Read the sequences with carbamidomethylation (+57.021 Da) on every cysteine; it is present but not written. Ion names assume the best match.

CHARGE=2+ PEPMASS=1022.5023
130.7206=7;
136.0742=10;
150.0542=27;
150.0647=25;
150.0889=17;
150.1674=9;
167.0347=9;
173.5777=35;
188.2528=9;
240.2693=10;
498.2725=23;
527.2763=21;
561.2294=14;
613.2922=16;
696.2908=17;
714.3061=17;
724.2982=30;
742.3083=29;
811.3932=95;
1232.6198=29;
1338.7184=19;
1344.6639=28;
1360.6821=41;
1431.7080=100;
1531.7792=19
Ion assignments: y12 (1232.6198), y14 (1360.6821), y15 (1431.7080), b6 (613.2922)
Possible sequences:
1) AAENQVAGANTGGLDQTASLR (confidence 0.60)
Neutral mass: 2042.990 Da

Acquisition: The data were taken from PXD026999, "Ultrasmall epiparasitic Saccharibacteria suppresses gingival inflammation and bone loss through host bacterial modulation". The sample was sourced from Schaalia odontolytica. Conditions of this sample: material: cell wall; medium: brain heart infusion (BHI) broth; time: 24 h growth; extract: mutanolysin-released cell wall proteins. Protein digestion was performed with trypsin. Which instrument? Orbitrap Fusion.